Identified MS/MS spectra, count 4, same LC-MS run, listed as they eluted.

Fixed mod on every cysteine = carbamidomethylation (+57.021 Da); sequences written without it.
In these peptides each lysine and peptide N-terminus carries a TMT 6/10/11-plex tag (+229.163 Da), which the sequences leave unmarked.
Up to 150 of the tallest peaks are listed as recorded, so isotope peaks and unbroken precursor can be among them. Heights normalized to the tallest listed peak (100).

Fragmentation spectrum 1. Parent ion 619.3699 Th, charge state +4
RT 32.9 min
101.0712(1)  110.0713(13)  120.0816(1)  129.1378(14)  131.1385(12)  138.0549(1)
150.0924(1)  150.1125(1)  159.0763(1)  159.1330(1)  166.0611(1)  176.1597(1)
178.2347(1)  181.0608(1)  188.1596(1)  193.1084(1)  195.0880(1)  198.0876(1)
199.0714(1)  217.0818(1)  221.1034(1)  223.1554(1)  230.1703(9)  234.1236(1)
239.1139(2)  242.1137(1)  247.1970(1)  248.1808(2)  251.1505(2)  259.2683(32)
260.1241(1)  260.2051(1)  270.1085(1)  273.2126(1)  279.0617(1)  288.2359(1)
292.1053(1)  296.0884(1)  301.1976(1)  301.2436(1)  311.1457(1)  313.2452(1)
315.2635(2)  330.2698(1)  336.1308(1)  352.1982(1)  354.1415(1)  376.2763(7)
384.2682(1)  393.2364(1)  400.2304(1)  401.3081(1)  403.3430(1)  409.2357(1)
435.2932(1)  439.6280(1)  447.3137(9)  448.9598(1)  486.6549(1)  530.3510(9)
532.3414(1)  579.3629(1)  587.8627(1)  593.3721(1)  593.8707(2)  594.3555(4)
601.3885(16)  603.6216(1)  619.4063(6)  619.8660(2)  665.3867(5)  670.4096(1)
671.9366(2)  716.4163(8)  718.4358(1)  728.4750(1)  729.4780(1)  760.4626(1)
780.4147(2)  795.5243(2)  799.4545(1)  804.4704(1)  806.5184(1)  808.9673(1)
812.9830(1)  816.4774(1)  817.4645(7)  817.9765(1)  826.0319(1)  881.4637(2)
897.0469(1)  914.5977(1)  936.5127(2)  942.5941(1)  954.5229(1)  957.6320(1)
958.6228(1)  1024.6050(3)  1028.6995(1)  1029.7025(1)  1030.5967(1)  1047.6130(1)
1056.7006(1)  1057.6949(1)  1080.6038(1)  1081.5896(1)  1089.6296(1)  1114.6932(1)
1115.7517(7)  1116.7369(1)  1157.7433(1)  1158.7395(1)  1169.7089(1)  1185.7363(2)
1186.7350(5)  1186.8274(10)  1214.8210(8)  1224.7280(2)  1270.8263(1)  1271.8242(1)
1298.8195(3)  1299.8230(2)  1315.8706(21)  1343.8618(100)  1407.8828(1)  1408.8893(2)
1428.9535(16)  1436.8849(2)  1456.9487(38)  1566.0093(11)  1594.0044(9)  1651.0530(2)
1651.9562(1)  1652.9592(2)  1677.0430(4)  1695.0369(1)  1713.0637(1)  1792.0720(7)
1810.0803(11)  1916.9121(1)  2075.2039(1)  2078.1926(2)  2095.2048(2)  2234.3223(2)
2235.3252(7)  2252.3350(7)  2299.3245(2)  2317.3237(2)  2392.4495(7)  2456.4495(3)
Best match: KKGNVEIHTN(+0.98)AM(+15.99)AK, 0.99
Bonds covered: 10 of 13 | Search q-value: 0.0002 | Protein match: Dihydrolipoyl dehydrogenase (pdhD, P21880)
Ion assignments:
- imm(H), 110.0713
- reporter ion, 129.1378
- reporter ion, 131.1385
- int TN(+0.98)-H2O, 199.0714
- int TN(+0.98), 217.0818
- int HT-H2O, 221.1034
- int IH-CO, 223.1554
- cleaved tag, 230.1703
- int HT, 239.1139
- int IH, 251.1505
- int HTN(+0.98)-H2O, 336.1308
- int IHT, 352.1982
- int HTN(+0.98), 354.1415
- y1, 376.2763
- y2, 447.3137
- y3-CH4SO, 530.3510
- y3, 594.3555
- y4-CH4SO, 601.3885
- y4, 665.3867
- y5-CH4SO, 716.4163
- y5, 780.4147
- y6-CH4SO, 817.4645
- y6, 881.4637
- y7-CH4SO, 954.5229
- b4, 1115.7517
- a5, 1186.8274
- b5, 1214.8210
- a6, 1315.8706
- b6, 1343.8618
- a7, 1428.9535
- b7, 1456.9487
- a8, 1566.0093
- b8, 1594.0044
- b9-H2O, 1677.0430
- b10-H2O, 1792.0720
- b10, 1810.0803

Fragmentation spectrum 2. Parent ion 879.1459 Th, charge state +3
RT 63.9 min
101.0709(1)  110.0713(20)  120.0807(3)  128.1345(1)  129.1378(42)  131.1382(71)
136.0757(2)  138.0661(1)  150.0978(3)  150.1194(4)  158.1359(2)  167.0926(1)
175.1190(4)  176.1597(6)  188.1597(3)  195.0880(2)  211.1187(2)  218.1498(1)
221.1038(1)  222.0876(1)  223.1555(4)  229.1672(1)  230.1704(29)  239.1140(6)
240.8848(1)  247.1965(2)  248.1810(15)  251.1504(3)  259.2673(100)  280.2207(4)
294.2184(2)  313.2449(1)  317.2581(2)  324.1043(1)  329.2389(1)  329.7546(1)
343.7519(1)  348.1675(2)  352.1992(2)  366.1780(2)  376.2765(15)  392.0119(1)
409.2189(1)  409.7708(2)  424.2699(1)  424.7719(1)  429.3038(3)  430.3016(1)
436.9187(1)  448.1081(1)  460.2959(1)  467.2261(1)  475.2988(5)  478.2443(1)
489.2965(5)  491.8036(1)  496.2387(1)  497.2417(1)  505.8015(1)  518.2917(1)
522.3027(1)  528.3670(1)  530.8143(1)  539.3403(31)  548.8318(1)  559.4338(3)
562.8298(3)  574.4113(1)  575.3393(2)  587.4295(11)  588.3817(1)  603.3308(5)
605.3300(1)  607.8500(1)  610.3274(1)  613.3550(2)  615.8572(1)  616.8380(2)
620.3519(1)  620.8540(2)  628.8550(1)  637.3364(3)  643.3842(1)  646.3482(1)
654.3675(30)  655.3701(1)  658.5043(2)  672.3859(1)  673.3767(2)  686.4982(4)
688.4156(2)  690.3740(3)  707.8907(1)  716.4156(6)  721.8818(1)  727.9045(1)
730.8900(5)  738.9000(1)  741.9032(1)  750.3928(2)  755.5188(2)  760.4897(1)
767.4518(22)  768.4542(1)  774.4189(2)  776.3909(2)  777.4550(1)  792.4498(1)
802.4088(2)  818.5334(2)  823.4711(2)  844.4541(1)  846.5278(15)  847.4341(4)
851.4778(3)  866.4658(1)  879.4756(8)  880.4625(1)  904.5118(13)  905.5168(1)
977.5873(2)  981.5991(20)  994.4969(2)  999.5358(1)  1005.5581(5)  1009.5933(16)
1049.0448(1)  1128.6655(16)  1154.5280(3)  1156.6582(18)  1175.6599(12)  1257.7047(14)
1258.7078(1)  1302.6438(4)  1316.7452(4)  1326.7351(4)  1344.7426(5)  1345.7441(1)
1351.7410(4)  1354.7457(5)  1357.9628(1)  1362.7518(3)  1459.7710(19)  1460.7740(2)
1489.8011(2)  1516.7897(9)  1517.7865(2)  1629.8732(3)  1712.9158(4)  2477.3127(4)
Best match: KVCYFTSN(+0.98)GITHIDYK as its M+1 isotope, 0.90
Bonds covered: 15 of 15 | Protein match: Small ribosomal subunit protein bS18 (rpsR, P21475)
Ion assignments:
- imm(H), 110.0713
- imm(F), 120.0807
- reporter ion, 128.1345
- reporter ion, 129.1378
- reporter ion, 131.1382
- imm(Y), 136.0757
- int TH-CO, 211.1187
- int TH-H2O, 221.1038
- int HI-CO, 223.1555
- cleaved tag, 230.1704
- int TH, 239.1140
- int HI, 251.1504
- b1^2, 294.2184
- int CY, 324.1043
- b2^2, 343.7519
- int ITH, 352.1992
- int HID, 366.1780
- y1, 376.2765
- int GITH, 409.2189
- int THID, 467.2261
- y2, 539.3403
- a1, 559.4338
- b1, 587.4295
- b6-H2O^2, 620.3519
- b6-H2O^2 13C, 620.8540
- y3-NH3, 637.3364
- y3, 654.3675
- y3 13C, 655.3701
- a2, 658.5043
- b2, 686.4982
- b8-NH3^2, 721.8818
- y11-H2O^2, 730.8900
- b9-NH3^2, 750.3928
- y4, 767.4518
- y4 13C, 768.4542
- a3, 818.5334
- b3, 846.5278
- y5, 904.5118
- y5 13C, 905.5168
- a4, 981.5991
- y6, 1005.5581
- b4, 1009.5933
- a5, 1128.6655
- b5, 1156.6582
- y8, 1175.6599
- b6, 1257.7047
- b6 13C, 1258.7078
- a7, 1316.7452
- b7-H2O, 1326.7351
- b7, 1344.7426
- b7 13C, 1345.7441
- b8, 1459.7710
- b8 13C, 1460.7740
- b9, 1516.7897
- b9 13C, 1517.7865
- b10, 1629.8732
- b11-H2O, 1712.9158

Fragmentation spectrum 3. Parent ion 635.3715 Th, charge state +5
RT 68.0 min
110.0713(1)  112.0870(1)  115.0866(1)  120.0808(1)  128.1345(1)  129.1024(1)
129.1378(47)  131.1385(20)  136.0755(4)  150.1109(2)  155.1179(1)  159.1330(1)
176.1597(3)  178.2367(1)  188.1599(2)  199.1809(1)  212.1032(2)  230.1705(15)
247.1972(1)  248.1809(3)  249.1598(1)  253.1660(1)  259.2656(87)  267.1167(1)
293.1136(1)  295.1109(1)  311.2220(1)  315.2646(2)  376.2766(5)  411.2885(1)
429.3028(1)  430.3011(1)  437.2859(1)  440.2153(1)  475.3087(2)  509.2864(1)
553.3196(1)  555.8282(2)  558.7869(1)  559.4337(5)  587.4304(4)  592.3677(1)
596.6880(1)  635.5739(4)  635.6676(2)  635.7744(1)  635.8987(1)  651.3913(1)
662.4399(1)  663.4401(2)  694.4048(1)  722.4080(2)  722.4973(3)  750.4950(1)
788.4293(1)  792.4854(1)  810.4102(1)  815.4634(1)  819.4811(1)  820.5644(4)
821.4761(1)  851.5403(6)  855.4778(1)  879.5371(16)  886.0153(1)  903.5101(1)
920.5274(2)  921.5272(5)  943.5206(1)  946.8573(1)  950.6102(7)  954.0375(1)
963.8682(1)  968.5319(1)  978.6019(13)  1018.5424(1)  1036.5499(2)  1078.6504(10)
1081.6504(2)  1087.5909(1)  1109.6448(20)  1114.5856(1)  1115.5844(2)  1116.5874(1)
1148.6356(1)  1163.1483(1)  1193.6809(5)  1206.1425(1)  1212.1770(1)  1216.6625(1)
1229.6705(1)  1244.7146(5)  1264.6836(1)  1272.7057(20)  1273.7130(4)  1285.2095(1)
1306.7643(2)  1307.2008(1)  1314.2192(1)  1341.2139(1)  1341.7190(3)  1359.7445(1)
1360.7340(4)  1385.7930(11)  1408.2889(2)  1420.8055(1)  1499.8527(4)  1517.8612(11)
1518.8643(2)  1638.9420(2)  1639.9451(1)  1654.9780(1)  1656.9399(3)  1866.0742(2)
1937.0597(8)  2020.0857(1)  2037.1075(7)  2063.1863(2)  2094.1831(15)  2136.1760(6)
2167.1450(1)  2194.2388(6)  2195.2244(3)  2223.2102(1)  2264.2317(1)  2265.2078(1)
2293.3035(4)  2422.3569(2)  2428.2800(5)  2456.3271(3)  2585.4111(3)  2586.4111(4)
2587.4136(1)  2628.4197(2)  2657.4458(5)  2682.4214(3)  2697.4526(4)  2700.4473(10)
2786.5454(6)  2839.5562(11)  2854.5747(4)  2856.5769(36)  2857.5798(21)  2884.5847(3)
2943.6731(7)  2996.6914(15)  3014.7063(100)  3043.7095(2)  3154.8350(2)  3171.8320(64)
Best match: KYEVMYIIRPNIDEESKK as its M+1 isotope, 0.99
Bonds covered: 15 of 17 | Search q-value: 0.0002 | Protein match: Small ribosomal subunit protein bS6 (rpsF, P21468)
Ion assignments:
- imm(R-NH3), 112.0870
- reporter ion, 128.1345
- reporter ion, 129.1378
- reporter ion, 131.1385
- imm(Y), 136.0755
- cleaved tag, 230.1705
- y1, 376.2766
- int PNID, 440.2153
- y4^2, 475.3087
- a1, 559.4337
- b1, 587.4304
- a2, 722.4973
- b2, 750.4950
- b9-NH3^2, 819.4811
- y3, 820.5644
- a3, 851.5403
- b3, 879.5371
- a4, 950.6102
- b4, 978.6019
- y5, 1078.6504
- a5, 1081.6504
- b5, 1109.6448
- y6, 1193.6809
- a6, 1244.7146
- b6, 1272.7057
- b6 13C, 1273.7130
- y7, 1306.7643
- b7, 1385.7930
- y8, 1420.8055
- y9-H2O, 1499.8527
- y9, 1517.8612
- y9 13C, 1518.8643
- b9, 1654.9780
- y10-NH3, 1656.9399
- b11, 1866.0742
- y13, 2063.1863
- b13, 2094.1831
- y14, 2194.2388
- a14, 2195.2244
- b14, 2223.2102
- y15, 2293.3035
- y16, 2422.3569
- y17, 2585.4111
- y17 13C, 2586.4111
- y17 13C2, 2587.4136
- p, 3171.8320

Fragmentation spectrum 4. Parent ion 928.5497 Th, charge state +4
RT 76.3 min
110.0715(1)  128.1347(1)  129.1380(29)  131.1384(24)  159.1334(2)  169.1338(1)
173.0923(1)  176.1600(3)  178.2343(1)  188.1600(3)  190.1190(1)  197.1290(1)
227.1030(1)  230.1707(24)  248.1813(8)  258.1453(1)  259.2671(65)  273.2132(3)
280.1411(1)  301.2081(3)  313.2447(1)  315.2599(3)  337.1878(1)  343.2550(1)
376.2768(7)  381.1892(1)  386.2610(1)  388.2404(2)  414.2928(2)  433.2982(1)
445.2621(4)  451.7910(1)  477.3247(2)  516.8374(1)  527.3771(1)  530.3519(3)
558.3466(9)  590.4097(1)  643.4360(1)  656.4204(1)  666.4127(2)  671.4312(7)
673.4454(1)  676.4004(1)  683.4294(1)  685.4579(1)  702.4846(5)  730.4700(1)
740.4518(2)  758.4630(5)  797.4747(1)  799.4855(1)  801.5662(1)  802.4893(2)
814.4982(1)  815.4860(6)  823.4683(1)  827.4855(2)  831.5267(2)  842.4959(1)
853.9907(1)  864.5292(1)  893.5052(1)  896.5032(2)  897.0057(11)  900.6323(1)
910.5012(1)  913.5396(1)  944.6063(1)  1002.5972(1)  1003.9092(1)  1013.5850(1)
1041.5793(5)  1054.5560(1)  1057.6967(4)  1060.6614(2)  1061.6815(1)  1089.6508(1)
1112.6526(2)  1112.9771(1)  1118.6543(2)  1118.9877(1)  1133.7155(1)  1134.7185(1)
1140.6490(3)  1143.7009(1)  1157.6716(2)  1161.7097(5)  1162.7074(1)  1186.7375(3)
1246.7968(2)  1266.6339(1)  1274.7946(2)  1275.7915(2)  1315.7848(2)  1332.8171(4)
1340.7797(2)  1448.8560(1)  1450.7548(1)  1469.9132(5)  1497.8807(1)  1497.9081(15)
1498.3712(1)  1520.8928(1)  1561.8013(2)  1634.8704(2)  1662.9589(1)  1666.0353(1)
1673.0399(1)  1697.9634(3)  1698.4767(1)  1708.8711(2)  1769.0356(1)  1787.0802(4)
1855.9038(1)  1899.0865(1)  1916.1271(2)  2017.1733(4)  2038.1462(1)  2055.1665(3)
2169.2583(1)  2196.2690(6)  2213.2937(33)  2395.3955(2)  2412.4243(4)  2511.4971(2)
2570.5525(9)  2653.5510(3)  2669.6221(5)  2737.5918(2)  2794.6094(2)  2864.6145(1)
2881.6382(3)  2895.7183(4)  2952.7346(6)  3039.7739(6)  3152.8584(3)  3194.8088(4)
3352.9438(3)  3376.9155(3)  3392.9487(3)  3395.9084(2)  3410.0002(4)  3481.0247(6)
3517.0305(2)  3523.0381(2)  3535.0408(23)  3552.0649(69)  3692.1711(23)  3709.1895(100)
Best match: ASGLLSGPEVKPVTENKEELIEAVRK as its M+1 isotope, 0.99
Bonds covered: 21 of 25 | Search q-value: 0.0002 | Protein match: 6-phosphogluconate dehydrogenase, NADP(+)-dependent, decarboxylating (gndA, P80859)
Ion assignments:
- reporter ion, 128.1347
- reporter ion, 129.1380
- reporter ion, 131.1384
- cleaved tag, 230.1707
- int SGL, 258.1453
- a1, 273.2132
- b1, 301.2081
- y1, 376.2768
- b2, 388.2404
- b3, 445.2621
- a4, 530.3519
- b4, 558.3466
- a5, 643.4360
- b5, 671.4312
- int PEVK, 683.4294
- y4-NH3, 685.4579
- y4, 702.4846
- a6, 730.4700
- b6-H2O, 740.4518
- b6, 758.4630
- b7-H2O, 797.4747
- y5-NH3, 814.4982
- b7, 815.4860
- y5, 831.5267
- y6, 944.6063
- a9, 1013.5850
- b9, 1041.5793
- y7, 1057.6967
- a10, 1112.6526
- b10, 1140.6490
- y8, 1186.7375
- y9, 1315.7848
- a11, 1469.9132
- b11, 1497.9081
- y10, 1673.0399
- y11, 1787.0802
- y12-NH3, 1899.0865
- y12, 1916.1271
- y13, 2017.1733
- b16, 2038.1462
- y15-NH3, 2196.2690
- y15, 2213.2937
- y16, 2570.5525
- y17, 2669.6221
- y19, 2895.7183
- y20, 2952.7346
- y21, 3039.7739
- y22, 3152.8584
- y25-NH3, 3392.9487
- y25, 3410.0002

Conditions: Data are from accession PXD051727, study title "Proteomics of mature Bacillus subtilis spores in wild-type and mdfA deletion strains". The sample derives from Bacillus subtilis PY79. Conditions of this sample: strain: PY79; material: mature spores; extract: high pH reversed-phase peptide fraction; fraction: 6. The proteins were cleaved with trypsin. The instrument was Orbitrap Fusion.